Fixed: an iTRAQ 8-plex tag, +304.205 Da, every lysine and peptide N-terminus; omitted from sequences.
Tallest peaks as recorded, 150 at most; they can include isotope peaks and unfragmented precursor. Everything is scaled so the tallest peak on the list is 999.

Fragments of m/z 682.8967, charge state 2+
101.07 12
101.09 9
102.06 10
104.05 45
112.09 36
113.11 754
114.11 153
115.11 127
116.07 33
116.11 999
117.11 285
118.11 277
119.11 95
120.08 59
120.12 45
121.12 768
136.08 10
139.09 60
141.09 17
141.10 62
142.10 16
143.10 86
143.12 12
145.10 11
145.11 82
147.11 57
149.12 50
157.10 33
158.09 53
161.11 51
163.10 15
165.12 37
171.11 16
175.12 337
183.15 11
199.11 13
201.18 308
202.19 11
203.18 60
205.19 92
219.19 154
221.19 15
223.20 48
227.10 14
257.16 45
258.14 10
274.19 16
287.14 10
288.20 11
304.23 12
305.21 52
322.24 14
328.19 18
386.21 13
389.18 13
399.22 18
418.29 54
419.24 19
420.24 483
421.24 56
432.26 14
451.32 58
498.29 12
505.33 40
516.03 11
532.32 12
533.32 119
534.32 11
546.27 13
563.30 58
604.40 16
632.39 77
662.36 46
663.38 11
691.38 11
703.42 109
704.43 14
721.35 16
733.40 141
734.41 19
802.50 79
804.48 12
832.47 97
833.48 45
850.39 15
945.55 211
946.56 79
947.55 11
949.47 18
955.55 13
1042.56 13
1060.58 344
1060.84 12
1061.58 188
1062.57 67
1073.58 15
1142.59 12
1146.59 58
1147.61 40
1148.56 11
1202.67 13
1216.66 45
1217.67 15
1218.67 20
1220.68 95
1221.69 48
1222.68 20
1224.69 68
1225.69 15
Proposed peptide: DLVAVMSAVR
Confidence in the match: 0.99
Modified residues: only the fixed ones | Elemental formula: C52[13C]7H105N16[15N]O17S | Share of listed intensity explained: 67% | Bond coverage: 8 of 9 | From protein: Leukotriene A(4) hydrolase (A0A3Q1FZF3) | Position in protein: 214-223 | Precursor neutral mass: 1363.779 Da | Residues whose order the peaks leave open: S7-A8
Annotation:
- y1, 175.12
- y2, 274.19
- y4, 432.26
- y5, 563.30
- y6, 662.36
- y7, 733.40
- y8, 832.47
- y9, 945.55
- b1, 420.24
- b2, 533.32
- b3, 632.39
- b4, 703.42
- b5, 802.50
- y1-17, 158.09
- y2-17, 257.16
- y3-17, 328.19
- y5-17, 546.27
- a2, 505.33
- a3, 604.40
- internal-VA-28, 143.12
- internal-VA, 171.11
- internal-SAV, 258.14
- internal-AVMS, 389.18
- immonium M, 104.05
- immonium R-17, 112.09
- cleaved tag, 305.21
- reporter, 113.11
- reporter, 114.11
- reporter, 115.11
- reporter, 116.11
- reporter, 117.11
- reporter, 118.11
- reporter, 119.11
- reporter, 120.12
- reporter, 121.12
- b1+i, 421.24
- b2+i, 534.32
- b4+i, 704.43
- y7+i, 734.41
- y8+i, 833.48
- y9+i, 946.56
- y9+2i, 947.55

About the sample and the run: Sampled organism(s): Acanthochromis polyacanthus. Whole brain proteins from AllPrep flow-through, acetone precipitated, urea lysis, trypsin digestion, Sep-Pak desalting, iTRAQ 8-plex labelling of pooled samples, SCX fractionation into 15 fractions, nanoLC-MS/MS on Q Exactive HF, positive mode, top-10 HCD, three technical replicates. Experimental condition: material: whole brain; time: juvenile, 5 weeks old; extract: protein, tryptic peptides, SCX fractionated; mixed channels: control and elevated CO2 (short-term, long-term, inter-generational) for sensitive and tolerant parental phenotypes. The digest was prepared with trypsin. MS instrument: Q Exactive HF.